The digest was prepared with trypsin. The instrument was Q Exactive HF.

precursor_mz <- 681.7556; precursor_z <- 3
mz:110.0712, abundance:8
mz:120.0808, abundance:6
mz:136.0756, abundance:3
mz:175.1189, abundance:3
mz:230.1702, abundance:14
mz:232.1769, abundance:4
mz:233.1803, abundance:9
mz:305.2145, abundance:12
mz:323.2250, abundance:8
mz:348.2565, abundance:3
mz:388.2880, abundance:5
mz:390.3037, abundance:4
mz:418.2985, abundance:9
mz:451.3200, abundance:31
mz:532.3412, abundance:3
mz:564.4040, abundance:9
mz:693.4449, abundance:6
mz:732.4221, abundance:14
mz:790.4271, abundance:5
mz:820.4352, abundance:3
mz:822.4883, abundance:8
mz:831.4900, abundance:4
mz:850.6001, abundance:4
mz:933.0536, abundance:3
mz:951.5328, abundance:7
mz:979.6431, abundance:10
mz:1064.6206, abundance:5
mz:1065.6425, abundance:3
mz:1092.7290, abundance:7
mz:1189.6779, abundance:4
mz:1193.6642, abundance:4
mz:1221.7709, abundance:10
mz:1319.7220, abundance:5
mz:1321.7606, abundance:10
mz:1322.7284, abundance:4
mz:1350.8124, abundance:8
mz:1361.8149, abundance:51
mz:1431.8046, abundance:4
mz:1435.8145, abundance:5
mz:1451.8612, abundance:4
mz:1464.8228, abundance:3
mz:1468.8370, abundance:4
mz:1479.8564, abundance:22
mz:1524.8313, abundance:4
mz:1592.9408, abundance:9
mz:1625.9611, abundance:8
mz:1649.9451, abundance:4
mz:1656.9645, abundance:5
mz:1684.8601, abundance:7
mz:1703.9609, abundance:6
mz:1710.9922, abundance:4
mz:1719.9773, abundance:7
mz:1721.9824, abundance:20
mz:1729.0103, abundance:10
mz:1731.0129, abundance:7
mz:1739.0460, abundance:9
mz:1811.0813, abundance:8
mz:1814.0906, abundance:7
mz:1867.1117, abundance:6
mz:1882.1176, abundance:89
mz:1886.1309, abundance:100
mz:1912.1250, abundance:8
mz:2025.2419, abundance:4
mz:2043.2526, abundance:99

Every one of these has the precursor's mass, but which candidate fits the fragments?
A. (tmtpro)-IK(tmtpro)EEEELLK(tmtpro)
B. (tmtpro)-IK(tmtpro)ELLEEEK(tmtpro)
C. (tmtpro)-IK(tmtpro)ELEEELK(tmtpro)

(tmtpro)-IK(tmtpro)ELEEELK(tmtpro) (C).

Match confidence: 99%
What each peak is:
* 451.3200 = y(1)
* 564.4040 = y(2)
* 693.4449 = y(3)
* 822.4883 = y(4)
* 951.5328 = y(5)
* 1064.6206 = y(6)
* 1193.6642 = y(7)
* 1625.9611 = y(8)
* 418.2985 = b(1)
* 850.6001 = b(2)
* 979.6431 = b(3)
* 1092.7290 = b(4)
* 1221.7709 = b(5)
* 1350.8124 = b(6)
* 1479.8564 = b(7)
* 1592.9408 = b(8)
* 390.3037 = a(1)
* 1451.8612 = a(7)
* 2043.2526 = precursor
* 305.2145 = cleaved tag